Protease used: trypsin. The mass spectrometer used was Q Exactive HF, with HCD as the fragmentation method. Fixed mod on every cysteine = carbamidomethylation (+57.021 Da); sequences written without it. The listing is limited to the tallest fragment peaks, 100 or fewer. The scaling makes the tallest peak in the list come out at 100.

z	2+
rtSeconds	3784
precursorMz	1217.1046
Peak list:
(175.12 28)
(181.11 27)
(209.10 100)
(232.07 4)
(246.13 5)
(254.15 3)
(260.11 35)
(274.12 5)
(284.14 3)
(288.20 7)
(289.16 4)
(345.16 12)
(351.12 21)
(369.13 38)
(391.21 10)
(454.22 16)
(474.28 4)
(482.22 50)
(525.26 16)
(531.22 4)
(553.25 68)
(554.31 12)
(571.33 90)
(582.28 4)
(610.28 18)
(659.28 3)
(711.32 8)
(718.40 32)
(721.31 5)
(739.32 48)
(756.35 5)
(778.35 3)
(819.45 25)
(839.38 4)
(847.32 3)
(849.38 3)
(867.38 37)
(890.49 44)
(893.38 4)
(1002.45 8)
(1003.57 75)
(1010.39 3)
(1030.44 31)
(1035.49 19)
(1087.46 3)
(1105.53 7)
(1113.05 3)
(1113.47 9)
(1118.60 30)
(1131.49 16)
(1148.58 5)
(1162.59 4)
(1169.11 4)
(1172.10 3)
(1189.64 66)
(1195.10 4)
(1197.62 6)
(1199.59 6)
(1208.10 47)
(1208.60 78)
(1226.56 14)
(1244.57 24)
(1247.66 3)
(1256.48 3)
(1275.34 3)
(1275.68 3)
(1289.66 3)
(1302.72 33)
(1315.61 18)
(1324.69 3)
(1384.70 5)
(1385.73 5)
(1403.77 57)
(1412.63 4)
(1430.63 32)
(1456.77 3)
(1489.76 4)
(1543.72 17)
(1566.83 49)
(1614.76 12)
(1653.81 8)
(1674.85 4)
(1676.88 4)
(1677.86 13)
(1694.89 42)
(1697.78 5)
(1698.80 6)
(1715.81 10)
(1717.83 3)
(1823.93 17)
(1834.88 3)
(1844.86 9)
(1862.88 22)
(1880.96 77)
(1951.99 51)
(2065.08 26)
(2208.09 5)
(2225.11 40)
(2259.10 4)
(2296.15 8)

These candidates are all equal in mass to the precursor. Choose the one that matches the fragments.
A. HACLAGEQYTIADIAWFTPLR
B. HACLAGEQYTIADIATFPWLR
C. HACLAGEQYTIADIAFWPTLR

Candidate B: HACLAGEQYTIADIATFPWLR. Matched b and y ion counts: 34 for A, 39 for B and 34 for C.

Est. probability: 0.99
Peak annotations:
| m/z | ion |
|---|---|
| 175.12 | y1 |
| 288.20 | y2 |
| 474.28 | y3 |
| 571.33 | y4 |
| 718.40 | y5 |
| 819.45 | y6 |
| 890.49 | y7 |
| 1003.57 | y8 |
| 1118.60 | y9 |
| 1189.64 | y10 |
| 1302.72 | y11 |
| 1403.77 | y12 |
| 1566.83 | y13 |
| 1694.89 | y14 |
| 1823.93 | y15 |
| 1880.96 | y16 |
| 1951.99 | y17 |
| 2065.08 | y18 |
| 2225.11 | y19 |
| 1113.05 | y19²⁺ |
| 2296.15 | y20 |
| 1148.58 | y20²⁺ |
| 209.10 | b2 |
| 369.13 | b3 |
| 482.22 | b4 |
| 553.25 | b5 |
| 610.28 | b6 |
| 739.32 | b7 |
| 867.38 | b8 |
| 1030.44 | b9 |
| 1131.49 | b10 |
| 1244.57 | b11 |
| 1315.61 | b12 |
| 1430.63 | b13 |
| 1543.72 | b14 |
| 1614.76 | b15 |
| 1715.81 | b16 |
| 1862.88 | b17 |
| 2259.10 | b20 |
| 554.31 | y4-NH3 |
| 1676.88 | y14-H2O |
| 1677.86 | y14-NH3 |
| 2208.09 | y19-NH3 |
| 351.12 | b3-H2O |
| 721.31 | b7-H2O |
| 1226.56 | b11-H2O |
| 1412.63 | b13-H2O |
| 1844.86 | b17-H2O |
| 181.11 | a2 |
| 454.22 | a4 |
| 525.26 | a5 |
| 582.28 | a6 |
| 711.32 | a7 |
| 839.38 | a8 |
| 1002.45 | a9 |
| 1834.88 | a17 |
| 1208.10 | p-H2O²⁺ |
| 1208.60 | p-NH3²⁺ |
| 232.07 | AC internal |
| 246.13 | CL-CO internal |
| 274.12 | CL internal |
| 284.14 | PW internal |
| 345.16 | ACL internal |